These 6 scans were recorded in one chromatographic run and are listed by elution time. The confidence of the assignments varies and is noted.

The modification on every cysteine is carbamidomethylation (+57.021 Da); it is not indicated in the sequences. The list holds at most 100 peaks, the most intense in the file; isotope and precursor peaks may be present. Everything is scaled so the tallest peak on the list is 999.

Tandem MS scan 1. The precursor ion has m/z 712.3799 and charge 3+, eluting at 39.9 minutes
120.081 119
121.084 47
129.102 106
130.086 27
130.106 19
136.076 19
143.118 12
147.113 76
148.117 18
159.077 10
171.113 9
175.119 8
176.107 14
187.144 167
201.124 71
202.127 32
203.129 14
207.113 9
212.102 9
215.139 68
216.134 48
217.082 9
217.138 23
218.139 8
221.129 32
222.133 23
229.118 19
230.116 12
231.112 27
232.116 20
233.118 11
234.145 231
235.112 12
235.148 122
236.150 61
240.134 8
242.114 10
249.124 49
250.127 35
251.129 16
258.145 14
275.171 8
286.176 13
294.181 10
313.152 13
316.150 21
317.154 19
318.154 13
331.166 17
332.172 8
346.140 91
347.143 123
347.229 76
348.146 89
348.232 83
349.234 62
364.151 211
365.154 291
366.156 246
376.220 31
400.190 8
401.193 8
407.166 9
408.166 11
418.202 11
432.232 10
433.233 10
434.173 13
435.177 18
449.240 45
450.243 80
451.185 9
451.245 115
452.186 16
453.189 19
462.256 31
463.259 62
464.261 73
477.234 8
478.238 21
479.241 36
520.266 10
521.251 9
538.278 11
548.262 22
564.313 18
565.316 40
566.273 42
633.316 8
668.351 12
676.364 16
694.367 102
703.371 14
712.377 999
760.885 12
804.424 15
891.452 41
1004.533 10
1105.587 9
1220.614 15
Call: no confident match
Precursor neutral mass: 2134.118 Da

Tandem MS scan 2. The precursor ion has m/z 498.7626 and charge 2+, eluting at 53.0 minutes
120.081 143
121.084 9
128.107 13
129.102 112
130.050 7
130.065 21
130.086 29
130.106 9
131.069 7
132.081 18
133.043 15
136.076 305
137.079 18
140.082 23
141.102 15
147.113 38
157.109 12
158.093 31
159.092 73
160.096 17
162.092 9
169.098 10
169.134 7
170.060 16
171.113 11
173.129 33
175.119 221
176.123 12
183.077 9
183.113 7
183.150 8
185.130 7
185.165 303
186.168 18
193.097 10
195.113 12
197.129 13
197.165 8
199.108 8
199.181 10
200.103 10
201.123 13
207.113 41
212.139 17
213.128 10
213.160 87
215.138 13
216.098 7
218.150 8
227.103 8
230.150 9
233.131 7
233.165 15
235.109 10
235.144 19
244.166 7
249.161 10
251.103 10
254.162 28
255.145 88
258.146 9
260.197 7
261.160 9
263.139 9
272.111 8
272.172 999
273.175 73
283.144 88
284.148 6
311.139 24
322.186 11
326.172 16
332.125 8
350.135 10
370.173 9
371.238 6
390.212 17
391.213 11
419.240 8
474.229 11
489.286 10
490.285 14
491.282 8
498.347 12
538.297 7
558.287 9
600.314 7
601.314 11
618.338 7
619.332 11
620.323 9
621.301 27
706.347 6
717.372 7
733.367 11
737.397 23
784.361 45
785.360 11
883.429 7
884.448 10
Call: LVYFSDPR
Confidence: very likely, 85%
Next best: none in contention
Matched intensity: 73% | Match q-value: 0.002 | Protein: Tetratricopeptide repeat protein (TDE_1372, Q73MY4) | Precursor neutral mass: 995.511 Da | Stretches of unproven order: S5-D6
Annotated peaks:
175.12 y1
272.17 y2
474.23 y4
621.30 y5
784.36 y6
883.43 y7
213.16 b2
157.11 y1-H2O
158.09 y1-NH3
254.16 y2-H2O
255.15 y2-NH3
370.17 y3-NH3
185.17 a2
207.11 internal-FS-CO
235.11 internal-FS
235.14 internal-VY-CO
263.14 internal-VY
283.14 internal-YF-CO
311.14 internal-YF
332.13 internal-FSD-H2O
350.14 internal-FSD
120.08 Imm-F
136.08 Imm-Y
121.08 Imm-F+i
137.08 Imm-Y+i
176.12 y1+i
186.17 a2+i
273.18 y2+i
284.15 internal-YF-CO+i
785.36 y6+i

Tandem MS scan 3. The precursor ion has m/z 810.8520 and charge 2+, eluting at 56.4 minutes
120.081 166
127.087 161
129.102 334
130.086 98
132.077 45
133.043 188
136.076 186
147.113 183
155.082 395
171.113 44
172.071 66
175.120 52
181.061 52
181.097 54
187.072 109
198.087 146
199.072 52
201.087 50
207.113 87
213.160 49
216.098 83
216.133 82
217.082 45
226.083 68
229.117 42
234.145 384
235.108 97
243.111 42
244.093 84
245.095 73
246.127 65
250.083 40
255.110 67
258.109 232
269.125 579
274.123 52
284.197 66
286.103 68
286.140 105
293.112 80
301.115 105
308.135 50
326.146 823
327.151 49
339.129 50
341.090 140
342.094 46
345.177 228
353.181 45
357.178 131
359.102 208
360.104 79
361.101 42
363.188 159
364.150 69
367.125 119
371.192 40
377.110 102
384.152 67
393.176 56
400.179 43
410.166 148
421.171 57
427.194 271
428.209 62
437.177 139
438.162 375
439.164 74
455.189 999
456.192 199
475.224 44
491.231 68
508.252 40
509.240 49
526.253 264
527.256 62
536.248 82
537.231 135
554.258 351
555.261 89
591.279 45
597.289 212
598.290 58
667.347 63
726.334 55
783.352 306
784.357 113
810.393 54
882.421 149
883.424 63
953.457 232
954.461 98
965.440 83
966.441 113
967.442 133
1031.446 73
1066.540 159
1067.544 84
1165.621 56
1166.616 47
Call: no confident match
Precursor neutral mass: 1619.689 Da

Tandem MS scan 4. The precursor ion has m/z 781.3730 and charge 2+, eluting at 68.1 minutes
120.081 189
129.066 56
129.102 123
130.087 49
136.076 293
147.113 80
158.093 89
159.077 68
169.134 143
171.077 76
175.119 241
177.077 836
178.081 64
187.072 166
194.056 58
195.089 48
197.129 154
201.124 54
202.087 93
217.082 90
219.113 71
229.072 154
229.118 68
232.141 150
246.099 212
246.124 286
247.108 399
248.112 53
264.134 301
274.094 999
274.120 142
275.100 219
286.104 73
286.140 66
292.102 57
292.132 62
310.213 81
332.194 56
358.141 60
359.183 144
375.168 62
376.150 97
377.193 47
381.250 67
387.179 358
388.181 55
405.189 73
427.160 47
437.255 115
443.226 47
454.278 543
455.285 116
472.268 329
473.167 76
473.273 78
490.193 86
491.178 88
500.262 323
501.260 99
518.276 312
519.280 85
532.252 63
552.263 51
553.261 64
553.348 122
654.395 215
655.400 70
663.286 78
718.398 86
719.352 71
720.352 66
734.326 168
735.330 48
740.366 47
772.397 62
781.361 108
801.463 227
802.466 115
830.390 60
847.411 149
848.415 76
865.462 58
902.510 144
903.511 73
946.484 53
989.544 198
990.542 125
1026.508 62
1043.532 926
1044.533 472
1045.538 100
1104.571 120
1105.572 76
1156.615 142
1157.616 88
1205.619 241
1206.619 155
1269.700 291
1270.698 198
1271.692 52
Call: unknown
Precursor neutral mass: 1560.731 Da

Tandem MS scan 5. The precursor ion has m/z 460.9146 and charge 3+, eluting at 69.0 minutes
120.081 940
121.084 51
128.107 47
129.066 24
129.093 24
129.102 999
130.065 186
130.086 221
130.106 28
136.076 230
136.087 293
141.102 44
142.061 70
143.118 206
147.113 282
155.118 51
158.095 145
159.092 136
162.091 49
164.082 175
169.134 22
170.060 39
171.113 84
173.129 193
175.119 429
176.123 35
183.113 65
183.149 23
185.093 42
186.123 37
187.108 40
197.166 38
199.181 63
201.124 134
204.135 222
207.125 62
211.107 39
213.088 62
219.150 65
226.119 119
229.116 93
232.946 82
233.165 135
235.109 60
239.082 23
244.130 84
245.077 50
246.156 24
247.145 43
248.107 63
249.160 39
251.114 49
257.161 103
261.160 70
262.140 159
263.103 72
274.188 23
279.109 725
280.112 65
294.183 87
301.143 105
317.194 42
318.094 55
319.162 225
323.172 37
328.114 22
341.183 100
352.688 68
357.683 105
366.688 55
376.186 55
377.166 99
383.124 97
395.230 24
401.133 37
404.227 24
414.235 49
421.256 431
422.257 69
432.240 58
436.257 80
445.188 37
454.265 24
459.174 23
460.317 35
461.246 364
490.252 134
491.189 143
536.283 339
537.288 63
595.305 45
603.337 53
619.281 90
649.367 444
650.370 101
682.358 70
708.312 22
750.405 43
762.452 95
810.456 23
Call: unknown
Precursor neutral mass: 1379.722 Da

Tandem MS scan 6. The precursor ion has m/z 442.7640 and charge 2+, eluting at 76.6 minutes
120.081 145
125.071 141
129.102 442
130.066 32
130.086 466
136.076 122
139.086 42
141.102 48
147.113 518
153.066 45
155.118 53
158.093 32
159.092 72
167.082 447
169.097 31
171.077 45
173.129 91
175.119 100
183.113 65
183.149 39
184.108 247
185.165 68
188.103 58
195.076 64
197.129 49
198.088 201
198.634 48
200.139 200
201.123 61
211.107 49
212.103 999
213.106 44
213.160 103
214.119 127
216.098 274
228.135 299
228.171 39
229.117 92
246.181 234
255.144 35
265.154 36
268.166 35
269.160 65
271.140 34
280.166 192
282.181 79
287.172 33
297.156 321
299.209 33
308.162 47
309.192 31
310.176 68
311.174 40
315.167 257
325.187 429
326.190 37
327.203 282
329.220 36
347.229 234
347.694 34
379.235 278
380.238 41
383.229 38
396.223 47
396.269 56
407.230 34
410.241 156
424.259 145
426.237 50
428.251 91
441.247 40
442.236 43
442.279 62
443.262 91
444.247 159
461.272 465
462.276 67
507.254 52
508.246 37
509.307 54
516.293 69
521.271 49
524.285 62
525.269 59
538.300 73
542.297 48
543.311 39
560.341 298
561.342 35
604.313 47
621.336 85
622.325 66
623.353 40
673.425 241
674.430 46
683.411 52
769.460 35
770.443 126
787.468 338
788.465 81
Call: no peptide assigned
Precursor neutral mass: 883.513 Da

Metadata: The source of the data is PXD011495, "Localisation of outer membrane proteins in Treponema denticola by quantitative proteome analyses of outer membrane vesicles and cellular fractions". Material from Treponema denticola ATCC 35405 was analysed. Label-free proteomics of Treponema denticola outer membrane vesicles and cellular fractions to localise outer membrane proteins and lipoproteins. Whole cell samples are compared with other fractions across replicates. Experimental condition: strain: ATCC 35405. Peptides were generated by digestion with trypsin. MS instrument: Q Exactive | fragmentation: HCD.